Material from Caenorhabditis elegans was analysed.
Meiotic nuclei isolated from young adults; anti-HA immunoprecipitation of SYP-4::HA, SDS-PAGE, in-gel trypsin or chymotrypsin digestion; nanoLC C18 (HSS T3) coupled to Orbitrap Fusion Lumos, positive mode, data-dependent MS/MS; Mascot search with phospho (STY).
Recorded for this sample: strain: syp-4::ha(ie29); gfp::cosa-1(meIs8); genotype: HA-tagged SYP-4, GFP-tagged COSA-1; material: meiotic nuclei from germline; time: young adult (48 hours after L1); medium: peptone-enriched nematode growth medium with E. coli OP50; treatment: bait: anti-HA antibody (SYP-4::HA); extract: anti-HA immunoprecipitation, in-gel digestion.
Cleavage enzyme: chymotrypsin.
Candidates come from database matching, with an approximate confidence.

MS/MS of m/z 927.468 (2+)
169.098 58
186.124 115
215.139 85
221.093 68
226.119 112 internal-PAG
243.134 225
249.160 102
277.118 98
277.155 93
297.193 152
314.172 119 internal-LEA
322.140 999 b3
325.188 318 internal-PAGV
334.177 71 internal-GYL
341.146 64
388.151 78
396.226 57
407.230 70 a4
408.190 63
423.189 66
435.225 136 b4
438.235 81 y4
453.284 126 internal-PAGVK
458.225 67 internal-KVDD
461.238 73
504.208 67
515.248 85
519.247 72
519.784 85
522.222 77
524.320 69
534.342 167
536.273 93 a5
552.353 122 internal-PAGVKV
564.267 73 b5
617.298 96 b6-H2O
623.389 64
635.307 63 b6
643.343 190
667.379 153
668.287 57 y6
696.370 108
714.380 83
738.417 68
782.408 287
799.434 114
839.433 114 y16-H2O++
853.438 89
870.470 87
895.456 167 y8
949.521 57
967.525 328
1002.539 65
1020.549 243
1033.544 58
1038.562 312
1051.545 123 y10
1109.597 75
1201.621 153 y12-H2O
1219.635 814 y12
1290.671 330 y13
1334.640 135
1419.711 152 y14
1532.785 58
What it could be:
1) TGYLEAPAGVKVDDGKAY, 0.90
Formula: C83H128N20O28
Species: Caenorhabditis elegans
Observed mass: 1852.921 Da
Order not fixed by the main ion series: T1-Y3, P7-A8, G9-V10, K11-V12, G15-Y18